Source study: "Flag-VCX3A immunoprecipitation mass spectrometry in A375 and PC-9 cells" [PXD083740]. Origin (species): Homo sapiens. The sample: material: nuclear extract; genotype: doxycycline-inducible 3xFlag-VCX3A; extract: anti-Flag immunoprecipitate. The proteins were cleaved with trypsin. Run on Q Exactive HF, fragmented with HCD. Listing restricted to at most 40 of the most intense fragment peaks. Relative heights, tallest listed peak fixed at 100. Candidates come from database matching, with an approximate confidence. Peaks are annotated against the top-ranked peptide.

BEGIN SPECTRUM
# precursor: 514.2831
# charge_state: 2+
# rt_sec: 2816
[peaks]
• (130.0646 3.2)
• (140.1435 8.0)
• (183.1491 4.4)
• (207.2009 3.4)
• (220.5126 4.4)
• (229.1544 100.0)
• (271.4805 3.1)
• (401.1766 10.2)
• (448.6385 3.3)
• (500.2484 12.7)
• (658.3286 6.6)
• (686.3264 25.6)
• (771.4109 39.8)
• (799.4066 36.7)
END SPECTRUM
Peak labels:
- y2+, 229.1544
- b3+, 401.1766
- b4+, 500.2484
- b5+, 686.3264
- b6+, 799.4066
- a5+, 658.3286
- a6+, 771.4109
Proposed peptide: REDVWLPL
Conf.: 99%
Alternative assignments: none
PTMs: none | Chemical formula: C48H74N12O13 | Theoretical neutral mass: 1026.5498 Da | Share of listed intensity explained: 89% | Cleavages seen: 4 of 7 | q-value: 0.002 | Termini: one end was not made by the enzyme | Order not fixed by the main ion series: R1-D3, P7-L8